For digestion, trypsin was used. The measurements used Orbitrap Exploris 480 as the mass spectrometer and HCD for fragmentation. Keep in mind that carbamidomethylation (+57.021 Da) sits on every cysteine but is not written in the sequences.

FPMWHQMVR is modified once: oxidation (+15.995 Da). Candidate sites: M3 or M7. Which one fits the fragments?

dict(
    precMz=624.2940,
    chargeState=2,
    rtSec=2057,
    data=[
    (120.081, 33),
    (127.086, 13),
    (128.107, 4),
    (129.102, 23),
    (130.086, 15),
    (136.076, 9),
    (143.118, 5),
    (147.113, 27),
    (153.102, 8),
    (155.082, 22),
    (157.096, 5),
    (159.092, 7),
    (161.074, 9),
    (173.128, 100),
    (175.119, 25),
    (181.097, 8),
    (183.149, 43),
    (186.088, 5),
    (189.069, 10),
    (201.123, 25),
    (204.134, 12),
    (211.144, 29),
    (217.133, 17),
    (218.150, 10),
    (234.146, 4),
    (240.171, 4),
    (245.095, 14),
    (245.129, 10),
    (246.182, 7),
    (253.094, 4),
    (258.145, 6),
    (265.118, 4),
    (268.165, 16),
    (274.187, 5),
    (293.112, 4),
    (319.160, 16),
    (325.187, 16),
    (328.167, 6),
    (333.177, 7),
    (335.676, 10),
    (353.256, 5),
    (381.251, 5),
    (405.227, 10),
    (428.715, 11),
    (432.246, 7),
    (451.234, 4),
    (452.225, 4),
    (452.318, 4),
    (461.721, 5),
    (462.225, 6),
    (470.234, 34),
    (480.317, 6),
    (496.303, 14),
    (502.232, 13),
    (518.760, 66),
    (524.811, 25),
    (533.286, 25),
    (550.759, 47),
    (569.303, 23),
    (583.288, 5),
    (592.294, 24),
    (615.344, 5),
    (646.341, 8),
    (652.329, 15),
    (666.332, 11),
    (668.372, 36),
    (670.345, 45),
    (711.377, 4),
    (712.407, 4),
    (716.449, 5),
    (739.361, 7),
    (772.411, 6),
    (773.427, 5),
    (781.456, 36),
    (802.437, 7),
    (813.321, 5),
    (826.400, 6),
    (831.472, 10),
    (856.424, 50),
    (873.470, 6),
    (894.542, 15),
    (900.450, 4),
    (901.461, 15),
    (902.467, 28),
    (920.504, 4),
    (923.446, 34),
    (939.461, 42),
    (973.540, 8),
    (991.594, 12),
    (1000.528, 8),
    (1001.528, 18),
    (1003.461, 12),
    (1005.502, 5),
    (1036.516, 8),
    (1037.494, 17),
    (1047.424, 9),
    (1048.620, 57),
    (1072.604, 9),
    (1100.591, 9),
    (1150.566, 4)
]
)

The peptide is FPM(ox)WHQMVR, with the modification on M3. With the modification on M3 there is a fit to y(4) at 533.286, y(5) at 670.345 and y(6) at 856.424; with it on M7 there is not.

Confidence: high, 99%
Assigned peaks: 120.081 = Imm-F | 159.092 = Imm-W | 175.119 = y(1) | 217.133 = a(2) | 245.129 = b(2) | 274.187 = y(2) | 328.167 = b(3)-CH4SO | 335.676 = y(5)^2 | 405.227 = y(3) | 428.715 = y(6)^2 | 470.234 = y(7)-CH4SO^2 | 502.232 = y(7)^2 | 518.760 = y(8)-CH4SO^2 | 533.286 = y(4) | 550.759 = y(8)^2 | 592.294 = p-CH4SO^2 | 670.345 = y(5) | 856.424 = y(6) | 939.461 = y(7)-CH4SO | 1003.461 = y(7) | 1036.516 = y(8)-CH4SO